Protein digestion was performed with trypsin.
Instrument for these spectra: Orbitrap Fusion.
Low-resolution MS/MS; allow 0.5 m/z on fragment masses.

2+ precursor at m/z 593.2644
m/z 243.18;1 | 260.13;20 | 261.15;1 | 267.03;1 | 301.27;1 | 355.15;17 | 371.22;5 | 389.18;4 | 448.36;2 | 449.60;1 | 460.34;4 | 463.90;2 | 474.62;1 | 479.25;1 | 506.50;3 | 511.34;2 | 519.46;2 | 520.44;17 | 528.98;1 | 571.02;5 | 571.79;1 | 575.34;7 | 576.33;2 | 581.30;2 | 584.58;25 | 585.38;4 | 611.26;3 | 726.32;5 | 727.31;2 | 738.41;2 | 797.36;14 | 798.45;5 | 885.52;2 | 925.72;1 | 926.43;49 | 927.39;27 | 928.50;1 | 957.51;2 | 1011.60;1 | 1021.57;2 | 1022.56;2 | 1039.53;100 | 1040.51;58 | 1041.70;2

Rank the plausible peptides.
YHFYDAELQ (prob. 99%)

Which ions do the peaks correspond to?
{"y2+": 260.13, "y3-H2O+": 371.22, "y3+": 389.18, "y4+": 460.34, "b8++": 520.44, "y5+": 575.34, "y5+ iso1": 576.33, "parent-H2O++": 584.58, "b4+": 611.26, "b5+": 726.32, "b5+ iso1": 727.31, "y6+": 738.41, "b6+": 797.36, "b6+ iso1": 798.45, "y7+": 885.52, "b7+": 926.43, "b7+ iso1": 927.39, "b8+": 1039.53, "b8+ iso1": 1040.51}

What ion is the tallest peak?
m/z 1039.53 is b8+: the first 8 residues (YHFYDAEL), charge 1+.